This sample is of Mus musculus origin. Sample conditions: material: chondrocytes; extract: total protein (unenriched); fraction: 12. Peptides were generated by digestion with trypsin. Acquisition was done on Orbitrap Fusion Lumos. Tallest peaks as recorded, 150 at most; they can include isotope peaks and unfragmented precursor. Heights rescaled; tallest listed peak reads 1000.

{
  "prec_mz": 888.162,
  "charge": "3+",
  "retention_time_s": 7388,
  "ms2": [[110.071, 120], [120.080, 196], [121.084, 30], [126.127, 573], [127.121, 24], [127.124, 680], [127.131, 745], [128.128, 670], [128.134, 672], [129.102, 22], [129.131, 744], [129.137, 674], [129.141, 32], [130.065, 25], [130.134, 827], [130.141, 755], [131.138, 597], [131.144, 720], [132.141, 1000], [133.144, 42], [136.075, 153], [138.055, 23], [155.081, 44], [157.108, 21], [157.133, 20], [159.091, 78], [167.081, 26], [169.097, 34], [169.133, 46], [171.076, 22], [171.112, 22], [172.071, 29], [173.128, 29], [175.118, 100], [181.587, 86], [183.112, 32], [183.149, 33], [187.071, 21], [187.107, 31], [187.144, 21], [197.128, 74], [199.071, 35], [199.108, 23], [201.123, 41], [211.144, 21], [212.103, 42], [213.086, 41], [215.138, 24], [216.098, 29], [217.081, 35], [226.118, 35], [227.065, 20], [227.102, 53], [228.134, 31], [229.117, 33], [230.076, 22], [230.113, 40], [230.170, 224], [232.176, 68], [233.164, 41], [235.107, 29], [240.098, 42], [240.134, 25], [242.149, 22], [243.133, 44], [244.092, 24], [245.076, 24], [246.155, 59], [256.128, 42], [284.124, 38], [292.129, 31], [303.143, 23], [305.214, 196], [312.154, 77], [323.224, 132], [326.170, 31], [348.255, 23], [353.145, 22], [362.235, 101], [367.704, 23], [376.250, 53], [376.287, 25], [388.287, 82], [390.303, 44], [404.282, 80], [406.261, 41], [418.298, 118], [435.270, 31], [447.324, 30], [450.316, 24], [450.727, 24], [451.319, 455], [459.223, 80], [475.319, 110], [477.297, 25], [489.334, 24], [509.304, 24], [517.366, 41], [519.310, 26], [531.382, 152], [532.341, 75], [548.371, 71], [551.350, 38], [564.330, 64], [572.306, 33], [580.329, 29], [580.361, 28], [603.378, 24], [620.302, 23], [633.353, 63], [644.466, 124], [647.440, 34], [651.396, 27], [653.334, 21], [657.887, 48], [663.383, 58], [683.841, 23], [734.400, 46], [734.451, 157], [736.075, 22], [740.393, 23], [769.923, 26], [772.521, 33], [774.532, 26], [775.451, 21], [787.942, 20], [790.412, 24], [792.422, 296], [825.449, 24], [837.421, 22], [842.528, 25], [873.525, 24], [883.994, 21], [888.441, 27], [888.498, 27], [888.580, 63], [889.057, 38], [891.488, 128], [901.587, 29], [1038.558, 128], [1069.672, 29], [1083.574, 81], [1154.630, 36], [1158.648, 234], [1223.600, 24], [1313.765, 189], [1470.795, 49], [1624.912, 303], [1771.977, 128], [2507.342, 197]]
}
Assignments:
| m/z | ion |
|---|---|
| 120.080 | immonium F |
| 121.084 | immonium F isotope |
| 126.127 | reporter |
| 127.121 | reporter |
| 127.124 | reporter |
| 127.131 | reporter |
| 128.128 | reporter |
| 128.134 | reporter |
| 129.131 | reporter |
| 129.137 | reporter |
| 129.141 | reporter |
| 130.134 | reporter |
| 130.141 | reporter |
| 131.138 | reporter |
| 131.144 | reporter |
| 132.141 | reporter |
| 133.144 | reporter |
| 136.075 | immonium Y |
| 159.091 | immonium W |
| 305.214 | tag ion |
| 312.154 | int(PVD) |
| 362.235 | b1 |
| 447.324 | a2 |
| 451.319 | y1 |
| 459.223 | int(FPVD) |
| 475.319 | b2 |
| 532.341 | b3 |
| 572.306 | int(PVDFI) |
| 663.383 | b4 |
| 734.451 | y3 |
| 792.422 | b5 |
| 873.525 | y4-NH3 |
| 891.488 | b6 |
| 1038.558 | b7 |
| 1313.765 | y7 |
| 1624.912 | y10 |
| 1771.977 | y11 |
Sequences that fit: {"[TMTpro]-GLGMEVFPVDFIYRPWK[TMTpro]": 0.98}
PTMs: a TMTpro tag on the N-terminus and a TMTpro tag on K17
Monoisotopic mass: 2661.4638 Da
Share of listed intensity explained: 70%
Backbone bonds with an ion: 10 of 16
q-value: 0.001
From protein: CCR4-NOT transcription complex subunit 1 (Cnot1, Q6ZQ08)
Position in protein: 384-400
Precursor neutral mass: 2661.464 Da